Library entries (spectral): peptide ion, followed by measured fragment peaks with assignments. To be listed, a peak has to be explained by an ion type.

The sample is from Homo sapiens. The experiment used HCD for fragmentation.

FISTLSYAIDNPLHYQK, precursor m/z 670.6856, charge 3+
110.072 4 H immonium; 120.082 95 F immonium; 129.103 10 y1-H2O+; 130.087 4 y1-NH3+; 136.076 15 Y immonium; 147.114 7 y1+
171.078 2 internal ST-H2O; 189.089 5 internal ST; 201.125 6 internal IS; 223.109 8 internal SY-CO; 233.166 100 a2+; 251.104 6 internal SY
258.147 5 y2-NH3+; 261.161 18 b2+; 275.174 4 y2+; 292.132 4 internal YQ; 322.143 10 internal SYA; 438.237 14 y3+
575.298 15 y4+; 785.434 23 y6+; 875.445 7 y15++; 899.477 17 y7+; 997.488 4 y8-NH3+; 1014.504 22 y8+
1127.593 16 y9+; 1198.629 16 y10+; 1361.692 7 y11+; 1448.736 4 y12+; 1449.744 5 y12+ M+1
Reliability: 99%

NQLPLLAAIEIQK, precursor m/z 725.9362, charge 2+
129.103 8 y1-H2O+; 130.086 5 y1-NH3+; 147.113 7 y1+; 183.150 5 internal LP-CO; 211.144 5 internal LP; 225.098 4 b2-H2O+
226.083 37 b2-NH3+; 243.109 95 b2+; 338.182 9 b3-H2O+; 339.166 13 b3-NH3+; 356.193 73 b3+; 395.267 6 internal PLLA
517.299 7 y4+; 701.422 14 y6+; 772.457 18 y7+; 885.540 6 y8+; 1095.678 100 y10+; 1208.762 15 y11+
Reliability: 99%

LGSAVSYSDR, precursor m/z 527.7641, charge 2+
131.082 3 internal SA-CO; 136.076 19 Y immonium; 143.118 7 a2+; 145.061 2 internal GS; 158.093 5 y1-NH3+; 159.077 6 internal SA
171.114 17 b2+; 175.120 49 y1+; 198.088 11 internal GSA-H2O; 216.099 3 internal GSA; 240.136 33 b3-H2O+; 258.146 9 b3+
301.190 3 a4+; 311.173 12 b4-H2O+; 315.169 5 internal GSAV; 329.184 3 b4+; 360.153 7 y3-NH3+; 377.181 9 y3+
410.241 2 b5-H2O+; 523.220 2 y4-NH3+; 540.244 20 y4+; 609.267 2 y5-H2O+; 627.277 100 y5+; 726.346 44 y6+
797.384 15 y7+; 884.417 14 y8+; 941.438 17 y9+
Reliability: 99%